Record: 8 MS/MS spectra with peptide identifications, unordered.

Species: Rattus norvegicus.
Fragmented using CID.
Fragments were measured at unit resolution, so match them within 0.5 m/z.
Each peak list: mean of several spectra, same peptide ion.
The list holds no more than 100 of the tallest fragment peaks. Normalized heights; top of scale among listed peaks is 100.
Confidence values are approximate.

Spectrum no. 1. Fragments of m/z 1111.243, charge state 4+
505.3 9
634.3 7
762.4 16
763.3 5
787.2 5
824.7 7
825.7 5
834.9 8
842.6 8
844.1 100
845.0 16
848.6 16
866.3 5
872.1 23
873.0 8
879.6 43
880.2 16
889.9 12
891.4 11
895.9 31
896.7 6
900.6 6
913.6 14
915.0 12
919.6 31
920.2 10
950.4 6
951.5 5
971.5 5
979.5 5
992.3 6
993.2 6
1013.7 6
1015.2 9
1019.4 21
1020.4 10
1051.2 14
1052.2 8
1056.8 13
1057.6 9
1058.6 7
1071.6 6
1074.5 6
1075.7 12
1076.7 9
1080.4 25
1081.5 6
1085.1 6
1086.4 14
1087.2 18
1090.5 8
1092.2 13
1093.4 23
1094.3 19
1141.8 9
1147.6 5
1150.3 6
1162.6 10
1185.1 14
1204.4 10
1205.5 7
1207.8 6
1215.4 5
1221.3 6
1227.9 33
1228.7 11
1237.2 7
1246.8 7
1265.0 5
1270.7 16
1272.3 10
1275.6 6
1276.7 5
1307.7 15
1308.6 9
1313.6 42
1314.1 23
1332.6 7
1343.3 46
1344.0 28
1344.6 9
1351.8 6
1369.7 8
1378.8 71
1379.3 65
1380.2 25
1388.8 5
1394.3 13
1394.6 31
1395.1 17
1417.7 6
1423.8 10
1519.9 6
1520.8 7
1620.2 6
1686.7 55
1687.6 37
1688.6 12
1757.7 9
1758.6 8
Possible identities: {"KEAGEGAEAEGATADGAKDEAAAAAGGDAAAAPGEQAGGAGAEGAEGGESR": 0.98}
Chemical formula: C175H277N57O79
Bond coverage: 17 of 50
Stretches of unproven order: K1-D19, E20-A23, A25-A29, P33-Q36, G41-A42, G44-A45, G47-E49, S50-R51
Interpreted peaks: y5 = 505.3; y6 = 634.3; y8 = 762.4; y8 isotope = 763.3; y19^2 = 844.1; b29^3 = 848.6; y20^2 = 879.6; b19^2 = 880.2; y9 = 891.4; b31^3 = 895.9; y21^2 = 915.0; b32^3 = 919.6; y22^2 = 950.4; y11 = 1019.4; y11 isotope = 1020.4; b23^2 = 1051.2; b37^3 = 1080.4; b24^2 = 1086.4; y12 = 1090.5; y13 = 1147.6; y28-H2O^2 = 1162.6; y14 = 1204.4; y14 isotope = 1205.5; b43^3 or b28-H2O^2 = 1227.9; b29^2 or b14 = 1272.3; y15 = 1275.6; y15 isotope = 1276.7; b30^2 = 1307.7; b46^3 = 1313.6; b31^2 = 1343.3; b32^2 = 1378.8; b49^3 = 1394.6; y19 = 1686.7; y19 isotope = 1687.6; y20 = 1757.7

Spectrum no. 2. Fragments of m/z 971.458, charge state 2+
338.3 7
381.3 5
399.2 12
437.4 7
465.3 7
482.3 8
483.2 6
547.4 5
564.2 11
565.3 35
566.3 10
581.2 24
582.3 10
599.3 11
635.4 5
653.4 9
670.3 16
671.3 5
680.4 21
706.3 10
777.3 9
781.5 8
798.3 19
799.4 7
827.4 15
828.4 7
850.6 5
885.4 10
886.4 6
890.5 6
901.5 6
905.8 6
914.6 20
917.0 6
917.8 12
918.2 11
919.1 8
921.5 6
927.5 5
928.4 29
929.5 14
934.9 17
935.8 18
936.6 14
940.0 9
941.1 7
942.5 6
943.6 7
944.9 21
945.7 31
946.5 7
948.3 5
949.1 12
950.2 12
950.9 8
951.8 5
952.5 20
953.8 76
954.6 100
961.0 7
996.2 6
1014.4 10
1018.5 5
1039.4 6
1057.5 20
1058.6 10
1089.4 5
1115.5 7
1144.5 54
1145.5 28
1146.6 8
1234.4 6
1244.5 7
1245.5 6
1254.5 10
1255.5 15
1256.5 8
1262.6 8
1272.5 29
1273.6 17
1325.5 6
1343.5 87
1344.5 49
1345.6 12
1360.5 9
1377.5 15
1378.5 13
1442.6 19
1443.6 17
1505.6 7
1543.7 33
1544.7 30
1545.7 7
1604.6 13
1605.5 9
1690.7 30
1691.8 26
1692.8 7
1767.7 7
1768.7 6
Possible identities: {"NHFTVAQSETFDQVYR": 0.99}
Chemical formula: C86H124N24O28
Bond coverage: 15 of 15
Stretches of unproven order: none
Interpreted peaks: y2 = 338.3; b3 = 399.2; y3 = 437.4; b4-H2O = 482.3; y4 = 565.3; y4 isotope = 566.3; b5-H2O = 581.2; b5 = 599.3; b6-NH3 = 653.4; b6 = 670.3; b6 isotope = 671.3; b7 = 798.3; b7 isotope = 799.4; y6 = 827.4; y6 isotope = 828.4; b8 = 885.4; b8 isotope = 886.4; y15^2 = 914.6; y7 = 928.4; y7 isotope = 929.5; b9 = 1014.4; y8-H2O = 1039.4; y8 = 1057.5; y8 isotope = 1058.6; b10 = 1115.5; y9 = 1144.5; y9 isotope = 1145.5; b11-H2O = 1244.5; y10-H2O = 1254.5; y10-NH3 = 1255.5; y10-NH3 isotope = 1256.5; b11 = 1262.6; y10 = 1272.5; y10 isotope = 1273.6; y11-H2O = 1325.5; y11 = 1343.5; y11 isotope = 1344.5; b12-NH3 = 1360.5; b12 = 1377.5; b12 isotope = 1378.5; y12 = 1442.6; y12 isotope = 1443.6; b13 = 1505.6; y13 = 1543.7; y13 isotope = 1544.7; b14 = 1604.6; b14 isotope = 1605.5; y14 = 1690.7; y14 isotope = 1691.8; b15 = 1767.7; b15 isotope = 1768.7

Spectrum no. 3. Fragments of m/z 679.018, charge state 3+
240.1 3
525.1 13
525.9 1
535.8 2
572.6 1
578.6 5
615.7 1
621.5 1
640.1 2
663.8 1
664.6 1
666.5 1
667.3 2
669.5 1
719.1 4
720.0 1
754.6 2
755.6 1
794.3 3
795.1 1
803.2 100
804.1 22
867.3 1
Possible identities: {"[Acetyl]-MEKPAASTEPQGPRPALGR": 0.90}
Chemical formula: C86H143N27O28S
Bond coverage: 6 of 18
Stretches of unproven order: M1-E2, A6-S7, T8-E9, P10-R19
Interpreted peaks: y10^2 = 525.1; y16^3 = 535.8; y17^3 = 578.6; y12^2 = 640.1; y14^2 = 719.1; y15^2 = 754.6; y16^2 = 803.2

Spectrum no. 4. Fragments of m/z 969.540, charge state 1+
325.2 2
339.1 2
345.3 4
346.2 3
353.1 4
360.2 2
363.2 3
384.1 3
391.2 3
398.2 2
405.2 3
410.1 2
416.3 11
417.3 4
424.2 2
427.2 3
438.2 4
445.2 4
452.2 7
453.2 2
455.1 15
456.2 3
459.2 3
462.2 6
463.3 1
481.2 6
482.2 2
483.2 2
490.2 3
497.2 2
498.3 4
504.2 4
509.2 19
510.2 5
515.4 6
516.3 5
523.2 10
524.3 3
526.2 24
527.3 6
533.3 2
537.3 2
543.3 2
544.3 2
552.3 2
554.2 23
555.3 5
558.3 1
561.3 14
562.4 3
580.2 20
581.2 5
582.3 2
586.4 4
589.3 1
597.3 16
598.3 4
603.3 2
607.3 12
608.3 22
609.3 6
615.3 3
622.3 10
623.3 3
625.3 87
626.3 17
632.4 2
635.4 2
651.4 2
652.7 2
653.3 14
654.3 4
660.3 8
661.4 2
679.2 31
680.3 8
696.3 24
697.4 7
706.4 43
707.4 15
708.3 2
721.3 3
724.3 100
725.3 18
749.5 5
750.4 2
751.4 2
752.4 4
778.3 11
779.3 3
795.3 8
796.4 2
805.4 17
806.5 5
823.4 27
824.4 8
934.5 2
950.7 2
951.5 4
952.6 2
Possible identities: {"GYYAVAVVK": 0.99}
Chemical formula: C47H72N10O12
Bond coverage: 5 of 8
Stretches of unproven order: G1-A4
Interpreted peaks: y4 = 416.3; y4 isotope = 417.3; b4 = 455.1; b4 isotope = 456.2; a5 = 526.2; b5 = 554.2; b5 isotope = 555.3; a6 = 597.3; b6-H2O = 607.3; b6 = 625.3; b6 isotope = 626.3; a7 = 696.3; b7-H2O = 706.4; b7-H2O isotope = 707.4; b7 = 724.3; b7 isotope = 725.3; b8-H2O = 805.4; b8-H2O isotope = 806.5; b8 = 823.4; b8 isotope = 824.4

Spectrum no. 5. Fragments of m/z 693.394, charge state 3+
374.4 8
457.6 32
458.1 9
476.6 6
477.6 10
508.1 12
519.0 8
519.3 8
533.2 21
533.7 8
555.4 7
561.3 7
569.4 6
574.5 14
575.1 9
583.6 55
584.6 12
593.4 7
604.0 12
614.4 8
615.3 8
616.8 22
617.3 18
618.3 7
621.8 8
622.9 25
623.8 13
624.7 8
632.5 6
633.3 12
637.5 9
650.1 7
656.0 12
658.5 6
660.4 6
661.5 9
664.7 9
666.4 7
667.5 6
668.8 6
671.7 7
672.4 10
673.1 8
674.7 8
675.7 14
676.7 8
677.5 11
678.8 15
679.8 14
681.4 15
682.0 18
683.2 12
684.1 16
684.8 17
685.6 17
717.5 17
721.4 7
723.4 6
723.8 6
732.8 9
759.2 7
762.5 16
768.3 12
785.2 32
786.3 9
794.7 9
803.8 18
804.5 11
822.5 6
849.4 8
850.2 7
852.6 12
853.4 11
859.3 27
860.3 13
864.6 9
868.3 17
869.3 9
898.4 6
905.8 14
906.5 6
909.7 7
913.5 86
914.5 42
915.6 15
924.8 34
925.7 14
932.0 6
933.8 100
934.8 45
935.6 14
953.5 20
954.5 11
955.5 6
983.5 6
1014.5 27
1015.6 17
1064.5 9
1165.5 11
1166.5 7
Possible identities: {"IVMEAAAKHLTPVTLELGGK": 0.99}
Chemical formula: C93H160N24O27S
Bond coverage: 10 of 19
Stretches of unproven order: I1-V2, A7-L10, P12-V13, T14-E16, G18-K20
Interpreted peaks: y4 = 374.4; y9^2 = 457.6; y10^2 = 508.1; b11^2 = 583.6; b6 = 615.3; y18^3 or b12-H2O^2 = 622.9; b13^2 = 681.4; y7 = 717.5; y14^2 = 732.8; y15^2 = 768.3; y16^2 = 803.8; y17^2 = 868.3; b17^2 = 909.7; y9 = 913.5; y9 isotope = 914.5; y18^2 = 933.8; y10 = 1014.5; y10 isotope = 1015.6; b10 = 1064.5

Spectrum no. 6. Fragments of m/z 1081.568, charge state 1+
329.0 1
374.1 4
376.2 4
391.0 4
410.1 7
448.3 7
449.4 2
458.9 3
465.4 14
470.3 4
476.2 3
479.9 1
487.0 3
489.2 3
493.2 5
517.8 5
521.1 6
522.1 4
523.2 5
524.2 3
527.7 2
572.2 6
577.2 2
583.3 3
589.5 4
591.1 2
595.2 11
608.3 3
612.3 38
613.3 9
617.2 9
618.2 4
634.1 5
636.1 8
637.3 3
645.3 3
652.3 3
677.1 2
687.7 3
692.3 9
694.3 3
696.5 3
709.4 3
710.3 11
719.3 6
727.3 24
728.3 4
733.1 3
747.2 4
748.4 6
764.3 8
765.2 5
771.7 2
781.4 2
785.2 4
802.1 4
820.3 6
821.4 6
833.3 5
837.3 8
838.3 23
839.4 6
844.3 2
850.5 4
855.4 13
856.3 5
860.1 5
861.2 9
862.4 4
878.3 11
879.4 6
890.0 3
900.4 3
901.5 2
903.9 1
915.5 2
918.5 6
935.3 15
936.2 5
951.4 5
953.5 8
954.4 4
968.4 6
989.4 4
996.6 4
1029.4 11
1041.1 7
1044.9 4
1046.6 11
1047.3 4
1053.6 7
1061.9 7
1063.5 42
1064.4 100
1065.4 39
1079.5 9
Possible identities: {"LLQDFFNGK": 0.99}
Chemical formula: C51H76N12O14
Bond coverage: 7 of 8
Stretches of unproven order: none
Interpreted peaks: y5-NH3 = 595.2; y5 = 612.3; y5 isotope = 613.3; b5 = 617.2; b5 isotope = 618.2; y6-NH3 = 710.3; y6 = 727.3; y6 isotope = 728.3; b6 = 764.3; b6 isotope = 765.2; y7-H2O = 837.3; y7-NH3 = 838.3; y7-NH3 isotope = 839.4; y7 = 855.4; y7 isotope = 856.3; b7 = 878.3; b7 isotope = 879.4; b8 = 935.3; b8 isotope = 936.2; prec-H2O = 1063.5; prec-NH3 = 1064.4

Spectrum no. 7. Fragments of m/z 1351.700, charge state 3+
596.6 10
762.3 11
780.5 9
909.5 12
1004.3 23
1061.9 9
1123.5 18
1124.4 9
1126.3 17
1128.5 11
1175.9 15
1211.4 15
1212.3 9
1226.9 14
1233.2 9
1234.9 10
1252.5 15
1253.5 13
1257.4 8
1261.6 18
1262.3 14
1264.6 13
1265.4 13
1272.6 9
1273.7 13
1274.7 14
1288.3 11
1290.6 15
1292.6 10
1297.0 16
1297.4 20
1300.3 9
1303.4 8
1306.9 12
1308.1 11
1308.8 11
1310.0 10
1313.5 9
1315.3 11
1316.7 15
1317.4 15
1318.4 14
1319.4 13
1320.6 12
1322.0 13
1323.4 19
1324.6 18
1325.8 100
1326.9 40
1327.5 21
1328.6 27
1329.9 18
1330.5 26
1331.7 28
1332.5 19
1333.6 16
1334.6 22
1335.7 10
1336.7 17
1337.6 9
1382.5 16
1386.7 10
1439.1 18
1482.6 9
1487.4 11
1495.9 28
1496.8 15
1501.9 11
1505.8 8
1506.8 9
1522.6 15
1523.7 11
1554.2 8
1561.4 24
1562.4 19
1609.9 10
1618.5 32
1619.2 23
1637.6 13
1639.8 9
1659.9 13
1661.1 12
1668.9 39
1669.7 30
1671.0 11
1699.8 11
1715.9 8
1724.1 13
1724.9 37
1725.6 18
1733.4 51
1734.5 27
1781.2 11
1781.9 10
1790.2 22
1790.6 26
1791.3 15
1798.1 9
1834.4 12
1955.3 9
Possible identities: {"IFDVIETNMNLIGATAVEDKLQDQAAETIEALHAAGLK": 0.99}
Chemical formula: C177H290N46O60S
Bond coverage: 21 of 37
Stretches of unproven order: I1-V4, K20-Q24, A25-E27, T28-I29, A31-H33, A34-K38
Interpreted peaks: y8 = 780.5; y9 = 909.5; y19^2 = 1004.3; y20^2 = 1061.9; y11 = 1123.5; y11 isotope = 1124.4; y21^2 = 1126.3; y22^2 = 1175.9; y23^2 = 1211.4; y24^2 = 1261.6; b11-H2O = 1272.6; b11 = 1290.6; y25^2 = 1297.4; y26^2 = 1325.8; b24^2 = 1330.5; y27^2 = 1382.5; b12-NH3 = 1386.7; y28^2 = 1439.1; y29^2 = 1495.9; y15-NH3 = 1505.8; y15-NH3 isotope = 1506.8; y30^2 = 1561.4; y31^2 = 1618.5; b30^2 or y16 = 1637.6; y32^2 = 1668.9; y33^2 = 1733.4; y34^2 = 1790.2; b33^2 = 1798.1

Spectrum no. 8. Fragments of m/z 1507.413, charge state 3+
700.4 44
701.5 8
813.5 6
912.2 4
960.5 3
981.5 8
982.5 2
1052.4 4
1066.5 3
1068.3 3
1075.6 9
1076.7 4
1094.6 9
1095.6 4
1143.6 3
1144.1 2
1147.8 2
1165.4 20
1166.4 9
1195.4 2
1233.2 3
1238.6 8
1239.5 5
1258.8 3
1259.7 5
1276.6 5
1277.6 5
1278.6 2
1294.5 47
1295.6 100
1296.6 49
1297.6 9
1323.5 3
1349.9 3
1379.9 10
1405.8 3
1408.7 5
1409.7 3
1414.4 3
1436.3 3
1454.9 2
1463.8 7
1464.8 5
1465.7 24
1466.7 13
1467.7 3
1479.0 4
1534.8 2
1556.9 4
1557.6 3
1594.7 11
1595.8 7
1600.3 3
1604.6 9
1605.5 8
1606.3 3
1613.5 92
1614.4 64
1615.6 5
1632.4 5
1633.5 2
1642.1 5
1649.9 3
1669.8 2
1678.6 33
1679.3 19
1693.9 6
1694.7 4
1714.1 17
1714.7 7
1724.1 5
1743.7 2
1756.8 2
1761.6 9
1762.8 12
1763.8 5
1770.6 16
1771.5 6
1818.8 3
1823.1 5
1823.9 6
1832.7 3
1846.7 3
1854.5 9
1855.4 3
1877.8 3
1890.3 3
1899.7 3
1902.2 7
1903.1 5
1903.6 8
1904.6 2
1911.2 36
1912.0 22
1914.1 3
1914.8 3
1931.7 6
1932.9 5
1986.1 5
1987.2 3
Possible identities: {"IIGVDPEGSILAEPEELNQTEQTAYEVEGIGYDFIPTVLDR": 0.99}
Chemical formula: C201H311N47O71
Bond coverage: 17 of 40
Stretches of unproven order: I1-I10, P14-E16, N18-E21, Q22-E26, P36-R41
Interpreted peaks: y6 = 700.4; y6 isotope = 701.5; y7 = 813.5; y8 = 960.5; b10 = 981.5; b10 isotope = 982.5; y9 = 1075.6; y9 isotope = 1076.7; b11 = 1094.6; b11 isotope = 1095.6; y20^2 = 1143.6; b12 = 1165.4; b12 isotope = 1166.4; y10 = 1238.6; y10 isotope = 1239.5; b13-H2O = 1276.6; b13 = 1294.5; y11 = 1295.6; y11 isotope = 1296.6; y24^2 = 1379.9; y12 = 1408.7; y12 isotope = 1409.7; y25^2 = 1436.3; y13 = 1465.7; y13 isotope = 1466.7; y14 = 1594.7; y14 isotope = 1595.8; b30^2 = 1613.5; b16 = 1649.9; y29^2 = 1678.6; y15 = 1693.9; y30^2 = 1714.1; y31-H2O^2 or y31-NH3^2 = 1761.6; b17 = 1762.8; b17 isotope = 1763.8; y31^2 = 1770.6; b34^2 = 1854.5; b35^2 = 1911.2